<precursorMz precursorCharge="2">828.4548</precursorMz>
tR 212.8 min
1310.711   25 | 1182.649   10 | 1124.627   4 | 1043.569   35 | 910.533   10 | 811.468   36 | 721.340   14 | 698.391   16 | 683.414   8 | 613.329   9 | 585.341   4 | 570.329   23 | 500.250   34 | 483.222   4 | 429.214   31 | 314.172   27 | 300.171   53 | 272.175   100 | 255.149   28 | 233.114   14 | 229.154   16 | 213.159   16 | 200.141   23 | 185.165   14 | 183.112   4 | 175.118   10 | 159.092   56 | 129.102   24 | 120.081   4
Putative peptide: WLEALGALKEAQLVD
Reliability: 99%
Other candidates: none in contention
Mods: none; Chemical formula: C76H122N18O23; Theoretical neutral mass: 1654.8930 Da; Backbone bonds with an ion: 7 of 14; Protein: Beta-hexosaminidase (nagZ, Q88KZ4); Species: Pseudomonas putida; Neutral mass: 1654.895 Da
Labelled peaks: 159.092 Imm-W, 185.165 int. LV-CO, 213.159 int. LV, 233.114 y2, 272.175 a2, 300.171 b2, 314.172 int. LEA, 429.214 b3, 500.250 b4, 570.329 y11-NH3^2, 585.341 a5, 613.329 b5, 1043.569 y10, 1182.649 b11, 1310.711 b12

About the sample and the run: Taxonomy: Pseudomonas putida KT2440. Sample details: strain: PaW85 (KT2440 isogenic); material: whole cells; genotype: wild type; medium: M9 glucose + casamino acids; time: mid-log phase. Protease: trypsin. The instrument was LTQ Orbitrap XL.